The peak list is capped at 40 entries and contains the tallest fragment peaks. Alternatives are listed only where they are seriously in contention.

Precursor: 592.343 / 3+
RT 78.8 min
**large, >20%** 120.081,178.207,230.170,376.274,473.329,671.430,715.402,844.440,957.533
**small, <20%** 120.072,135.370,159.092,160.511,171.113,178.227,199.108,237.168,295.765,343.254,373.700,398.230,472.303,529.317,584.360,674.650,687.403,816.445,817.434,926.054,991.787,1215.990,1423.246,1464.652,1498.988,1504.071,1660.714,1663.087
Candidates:
1. (+229.16)-LEGWELFPTPK(+229.16), 99%
Explained intensity: 71%
Backbone bonds with an ion: 9 of 10
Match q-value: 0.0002
From protein: NADH dehydrogenase [ubiquinone] 1 alpha subcomplex subunit 11 (Ndufa11, Q9D8B4)
Position in protein: 130-140
Precursor neutral mass: 1774.007 Da
Residues whose order the peaks leave open: P8-T9
Fragment matches: 120.081 is imm F; 159.092 is imm W; 171.113 is int(PT-CO); 199.108 is int(PT); 230.170 is tag ion; 237.168 is y2²⁺; 343.254 is b1; 376.274 is y1; 472.303 is b2; 473.329 is y2; 529.317 is b3; 671.430 is y4; 687.403 is a4; 715.402 is b4; 816.445 is a5; 844.440 is b5; 957.533 is b6

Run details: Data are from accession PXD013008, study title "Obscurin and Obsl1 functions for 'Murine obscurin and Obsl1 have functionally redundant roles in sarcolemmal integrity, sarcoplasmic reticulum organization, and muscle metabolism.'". The sample comes from Mus musculus. Sample conditions: run type: fraction series; material: soleus muscle. The peptides come from proteins digested with trypsin. Spectra were recorded on LTQ Orbitrap Elite using HCD fragmentation.